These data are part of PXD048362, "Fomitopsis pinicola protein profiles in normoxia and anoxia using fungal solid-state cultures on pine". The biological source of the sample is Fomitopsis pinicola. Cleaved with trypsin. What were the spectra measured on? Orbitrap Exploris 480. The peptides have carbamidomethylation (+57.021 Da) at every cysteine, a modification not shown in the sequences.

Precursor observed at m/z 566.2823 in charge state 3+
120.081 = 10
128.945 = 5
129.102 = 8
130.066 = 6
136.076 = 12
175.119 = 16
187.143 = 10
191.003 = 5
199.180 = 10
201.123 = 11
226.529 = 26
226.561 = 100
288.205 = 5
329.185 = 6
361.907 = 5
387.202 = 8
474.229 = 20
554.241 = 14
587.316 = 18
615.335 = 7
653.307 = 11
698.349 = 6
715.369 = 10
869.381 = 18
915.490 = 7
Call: AHMDVVTDLQLSPDR
Estimated probability: 99%
Lower-ranked matches: none
Monoisotopic mass: 1695.8250 Da; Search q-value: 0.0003; Residues whose order the peaks leave open: A1-V5, T7-D8, P13-D14
Ions assigned: {"y1": 175.119, "y3": 387.202, "y4": 474.229, "b5": 554.241, "y5": 587.316, "b6": 653.307, "y6-NH3": 698.349, "y6": 715.369, "b8": 869.381}